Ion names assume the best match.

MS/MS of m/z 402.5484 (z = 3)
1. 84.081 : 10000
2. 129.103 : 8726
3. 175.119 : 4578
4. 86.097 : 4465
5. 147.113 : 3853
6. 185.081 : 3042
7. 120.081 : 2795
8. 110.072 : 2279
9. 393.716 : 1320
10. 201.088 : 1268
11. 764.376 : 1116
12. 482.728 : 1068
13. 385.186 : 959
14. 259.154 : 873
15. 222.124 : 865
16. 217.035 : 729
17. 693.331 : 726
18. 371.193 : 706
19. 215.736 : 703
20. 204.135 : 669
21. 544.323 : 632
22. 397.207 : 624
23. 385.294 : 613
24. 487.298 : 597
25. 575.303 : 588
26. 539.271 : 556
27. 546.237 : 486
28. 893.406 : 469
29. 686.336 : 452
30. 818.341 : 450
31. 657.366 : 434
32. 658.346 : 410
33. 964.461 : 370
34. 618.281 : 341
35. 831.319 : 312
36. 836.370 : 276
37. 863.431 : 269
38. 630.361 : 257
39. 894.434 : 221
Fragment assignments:
147.113,y1
693.331,y6
764.376,y7
893.406,y8
964.461,y9
482.728,y9++
539.271,y10++
657.366,b7
129.103,y1-H2O
84.081,immonium K-NH3
86.097,immonium L/I
Possible identities:
* KIAEAGSRMDK (0.99)
Theoretical neutral mass: 1204.6234 Da
Share of listed intensity explained: 54%

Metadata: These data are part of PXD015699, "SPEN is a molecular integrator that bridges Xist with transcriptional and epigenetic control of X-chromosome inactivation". Species sampled: Mus musculus. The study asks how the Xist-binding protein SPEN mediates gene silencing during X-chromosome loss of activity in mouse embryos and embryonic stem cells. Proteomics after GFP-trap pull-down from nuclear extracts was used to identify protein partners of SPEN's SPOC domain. Recorded for this sample: material: nuclear extract; extract: GFP-trap immunoprecipitate. Digestion protease: trypsin. Setup: Q Exactive HF-X, HCD.